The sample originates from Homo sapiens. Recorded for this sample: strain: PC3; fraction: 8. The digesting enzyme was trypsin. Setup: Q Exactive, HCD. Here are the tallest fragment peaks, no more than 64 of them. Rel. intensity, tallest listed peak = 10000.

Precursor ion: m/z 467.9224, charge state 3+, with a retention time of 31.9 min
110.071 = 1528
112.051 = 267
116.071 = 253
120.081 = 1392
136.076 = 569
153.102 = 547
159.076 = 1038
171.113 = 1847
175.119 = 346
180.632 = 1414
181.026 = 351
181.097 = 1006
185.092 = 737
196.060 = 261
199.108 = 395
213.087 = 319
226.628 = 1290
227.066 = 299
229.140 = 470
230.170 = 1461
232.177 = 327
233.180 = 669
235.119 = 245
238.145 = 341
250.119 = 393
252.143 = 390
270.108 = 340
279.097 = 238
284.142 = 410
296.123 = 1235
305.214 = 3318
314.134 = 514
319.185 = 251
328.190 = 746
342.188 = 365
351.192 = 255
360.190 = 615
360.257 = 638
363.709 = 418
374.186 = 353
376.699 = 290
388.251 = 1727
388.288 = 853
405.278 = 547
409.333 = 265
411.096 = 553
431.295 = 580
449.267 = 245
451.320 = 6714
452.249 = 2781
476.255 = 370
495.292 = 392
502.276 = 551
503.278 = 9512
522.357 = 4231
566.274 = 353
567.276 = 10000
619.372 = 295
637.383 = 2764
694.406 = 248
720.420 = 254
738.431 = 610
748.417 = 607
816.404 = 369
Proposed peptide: (tmtpro)-M(ox)DPTDAK(tmtpro) (confidence 0.99)
Mods: a TMTpro tag on the N-terminus, oxidation on M1 and a TMTpro tag on K7
Theoretical neutral mass: 1400.7467 Da
Precursor mass error: -0.9 ppm
Share of listed intensity explained: 58%
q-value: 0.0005
From protein: Hsp90 co-chaperone Cdc37 (CDC37, Q16543)
Species: Homo sapiens
Measured neutral mass: 1400.745 Da
Order not fixed by the main ion series: none
Ions assigned: 296.123 is int DPT-H2O | 305.214 is cleaved tag | 314.134 is int DPT | 451.320 is y1 | 452.249 is b1 | 503.278 is b2-CH4SO | 522.357 is y2 | 567.276 is b2 | 619.372 is y3-H2O | 637.383 is y3 | 720.420 is y4-H2O | 738.431 is y4 | 816.404 is b5-CH4SO